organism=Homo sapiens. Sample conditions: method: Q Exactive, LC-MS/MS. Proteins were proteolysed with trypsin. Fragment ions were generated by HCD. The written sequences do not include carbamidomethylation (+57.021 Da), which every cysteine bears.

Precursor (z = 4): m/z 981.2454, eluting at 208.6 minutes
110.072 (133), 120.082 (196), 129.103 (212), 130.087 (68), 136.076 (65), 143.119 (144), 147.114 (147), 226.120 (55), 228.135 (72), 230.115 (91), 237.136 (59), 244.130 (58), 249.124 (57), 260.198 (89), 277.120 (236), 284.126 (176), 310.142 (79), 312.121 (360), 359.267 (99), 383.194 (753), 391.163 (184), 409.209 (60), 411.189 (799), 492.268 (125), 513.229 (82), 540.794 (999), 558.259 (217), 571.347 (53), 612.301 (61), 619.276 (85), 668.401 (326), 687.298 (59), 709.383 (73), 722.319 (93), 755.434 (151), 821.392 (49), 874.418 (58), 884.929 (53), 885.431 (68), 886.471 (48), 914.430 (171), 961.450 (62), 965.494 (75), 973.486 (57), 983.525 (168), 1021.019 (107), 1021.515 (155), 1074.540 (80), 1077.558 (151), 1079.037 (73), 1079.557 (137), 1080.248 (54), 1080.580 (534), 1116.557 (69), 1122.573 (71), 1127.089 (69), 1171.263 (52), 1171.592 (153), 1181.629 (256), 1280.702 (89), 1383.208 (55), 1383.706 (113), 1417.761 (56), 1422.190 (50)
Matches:
1) (-17.03)-QEAVFENLDKPGETQVISYEMLHVTPPMSPPDVLK | 0.99
Chemical formula: C176H273N41O56S2; Calculated mass: 3920.9216 Da; Mass error: +7.9 ppm; Share of listed intensity explained: 87%; Bond coverage: 21 of 34; Protein: Sulfide:quinone oxidoreductase, mitochondrial (SQOR, Q9Y6N5); Organism: Homo sapiens; Measured neutral mass: 3920.952 Da; Order not shown by the fragments: Q1-A3, N7-L8, D9-K10, P11-Q15, S18-L22, P31-D32
Fragment assignments: 110.072 is imm(H); 120.082 is imm(F); 129.103 is y1-H2O; 130.087 is y1-NH3; 136.076 is imm(Y); 147.114 is y1; 228.135 is NL internal; 230.115 is TQ internal; 237.136 is HV internal; 244.130 is DK internal; 249.124 is FE-CO internal; 260.198 is y2; 277.120 is FE internal; 284.126 is a3; 310.142 is PPD internal; 312.121 is b3; 359.267 is y3; 383.194 is a4; 391.163 is FEN internal; 409.209 is PPDV internal; 411.189 is b4; 492.268 is y9 2+; 540.794 is y10 2+; 558.259 is b5; 571.347 is y5; 612.301 is PGETQV internal; 668.401 is y6; 687.298 is b6; 709.383 is y13 2+; 755.434 is y7; 884.929 is b16 2+; 885.431 is b16 2+ isotope; 886.471 is y8; 914.430 is b8; 983.525 is y9; 1021.019 is y18 2+; 1021.515 is y18 2+ isotope; 1077.558 is y19 2+; 1080.580 is y10; 1127.089 is y20 2+; 1171.263 is y31 3+; 1171.592 is y31 3+ isotope; 1181.629 is y11; 1280.702 is y12; 1383.208 is y25 2+; 1383.706 is y25 2+ isotope; 1417.761 is y13